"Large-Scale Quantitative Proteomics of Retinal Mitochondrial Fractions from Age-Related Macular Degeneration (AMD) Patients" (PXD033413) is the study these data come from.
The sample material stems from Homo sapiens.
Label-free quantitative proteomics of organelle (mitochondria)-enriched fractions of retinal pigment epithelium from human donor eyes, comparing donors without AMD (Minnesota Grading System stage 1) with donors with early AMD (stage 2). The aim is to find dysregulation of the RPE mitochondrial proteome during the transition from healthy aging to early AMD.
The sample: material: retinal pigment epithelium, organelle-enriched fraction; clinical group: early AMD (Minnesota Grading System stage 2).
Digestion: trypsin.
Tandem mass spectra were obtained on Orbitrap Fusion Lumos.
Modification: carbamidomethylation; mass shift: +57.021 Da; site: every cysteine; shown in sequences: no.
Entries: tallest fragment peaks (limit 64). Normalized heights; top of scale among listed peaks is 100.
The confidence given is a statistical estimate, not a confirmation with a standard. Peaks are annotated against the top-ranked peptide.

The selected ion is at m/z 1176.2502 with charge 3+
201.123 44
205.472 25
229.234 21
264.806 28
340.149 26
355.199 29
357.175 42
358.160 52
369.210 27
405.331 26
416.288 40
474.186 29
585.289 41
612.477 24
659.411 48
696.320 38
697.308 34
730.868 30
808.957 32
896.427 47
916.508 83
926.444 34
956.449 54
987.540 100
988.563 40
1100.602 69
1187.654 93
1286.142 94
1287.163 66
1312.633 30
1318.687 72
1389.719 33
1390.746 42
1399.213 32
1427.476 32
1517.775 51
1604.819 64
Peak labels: 416.288 is y(4), 659.411 is y(6), 916.508 is y(9), 987.540 is y(10), 1187.654 is y(12), 1318.687 is y(13), 1389.719 is y(14), 1517.775 is y(16), 1604.819 is y(17), 1286.142 is y(26) 2+, 358.160 is b(3), 585.289 is b(5), 956.449 is b(8), 926.444 is b(16) 2+, 340.149 is b(3)-H2O, 696.320 is b(6)-H2O, 697.308 is b(6)-NH3, 201.123 is a(2), 357.175 is int ELN
First choice: EVELNELEPEKQPMNAASGAAMSLAGAEKN(deam)GLVK - 0.70
Observed mass: 3525.729 Da